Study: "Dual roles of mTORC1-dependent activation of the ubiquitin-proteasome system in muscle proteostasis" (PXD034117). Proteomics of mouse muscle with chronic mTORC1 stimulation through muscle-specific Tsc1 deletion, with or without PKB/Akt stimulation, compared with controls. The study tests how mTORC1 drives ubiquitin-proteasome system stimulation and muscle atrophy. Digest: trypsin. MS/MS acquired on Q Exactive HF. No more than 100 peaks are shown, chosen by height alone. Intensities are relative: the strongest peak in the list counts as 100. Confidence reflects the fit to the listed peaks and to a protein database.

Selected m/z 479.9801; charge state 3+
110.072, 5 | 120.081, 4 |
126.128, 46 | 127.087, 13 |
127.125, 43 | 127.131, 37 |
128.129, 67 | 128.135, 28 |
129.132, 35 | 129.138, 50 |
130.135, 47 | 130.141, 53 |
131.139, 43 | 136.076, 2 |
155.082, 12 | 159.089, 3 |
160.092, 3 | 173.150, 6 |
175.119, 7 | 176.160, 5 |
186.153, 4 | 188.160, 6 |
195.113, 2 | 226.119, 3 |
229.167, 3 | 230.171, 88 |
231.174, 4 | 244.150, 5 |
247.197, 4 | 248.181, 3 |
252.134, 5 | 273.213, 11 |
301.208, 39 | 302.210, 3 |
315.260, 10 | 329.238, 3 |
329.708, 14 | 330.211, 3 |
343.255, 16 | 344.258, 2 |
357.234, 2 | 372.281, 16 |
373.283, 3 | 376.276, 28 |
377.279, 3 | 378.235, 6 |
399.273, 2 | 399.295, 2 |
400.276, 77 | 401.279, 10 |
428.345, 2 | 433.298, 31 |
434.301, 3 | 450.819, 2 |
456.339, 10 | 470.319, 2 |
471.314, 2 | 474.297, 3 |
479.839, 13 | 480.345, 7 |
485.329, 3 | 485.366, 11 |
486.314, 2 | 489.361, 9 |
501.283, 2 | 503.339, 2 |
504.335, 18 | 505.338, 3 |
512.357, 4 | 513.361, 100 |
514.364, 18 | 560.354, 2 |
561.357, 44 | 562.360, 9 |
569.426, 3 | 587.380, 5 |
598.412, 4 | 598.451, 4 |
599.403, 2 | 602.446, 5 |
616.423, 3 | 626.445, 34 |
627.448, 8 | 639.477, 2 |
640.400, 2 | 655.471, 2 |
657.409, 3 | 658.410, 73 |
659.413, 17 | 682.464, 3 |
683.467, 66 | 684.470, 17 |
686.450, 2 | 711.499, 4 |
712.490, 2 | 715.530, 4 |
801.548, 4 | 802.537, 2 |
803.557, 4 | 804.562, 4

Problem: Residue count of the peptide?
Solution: Number of residues: 11.

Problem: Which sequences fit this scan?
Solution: (tmt)-AVLLGPPGAGK(tmt), 0.99

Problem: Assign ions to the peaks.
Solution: 126.128 = reporter; 127.087 = int GP-CO; 127.125 = reporter; 127.131 = reporter; 128.129 = reporter; 128.135 = reporter; 129.132 = reporter; 129.138 = reporter; 130.135 = reporter; 130.141 = reporter; 131.139 = reporter; 155.082 = int GP; 195.113 = int PP; 226.119 = int PGA; 230.171 = tag ion; 231.174 = tag ion isotope; 252.134 = int GPP; 273.213 = a1; 301.208 = b1; 302.210 = b1 isotope; 329.708 = y5²⁺; 330.211 = y5²⁺ isotope; 372.281 = a2; 373.283 = a2 isotope; 376.276 = y1; 377.279 = y1 isotope; 378.235 = y6²⁺; 400.276 = b2; 401.279 = b2 isotope; 433.298 = y2; 434.301 = y2 isotope; 485.366 = a3; 504.335 = y3; 505.338 = y3 isotope; 513.361 = b3; 514.364 = b3 isotope; 561.357 = y4; 562.360 = y4 isotope; 598.451 = a4; 626.445 = b4; 627.448 = b4 isotope; 655.471 = a5; 658.410 = y5; 659.413 = y5 isotope; 683.467 = b5; 684.470 = b5 isotope

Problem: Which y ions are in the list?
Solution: y1, y2, y3, y4, y5 and y6.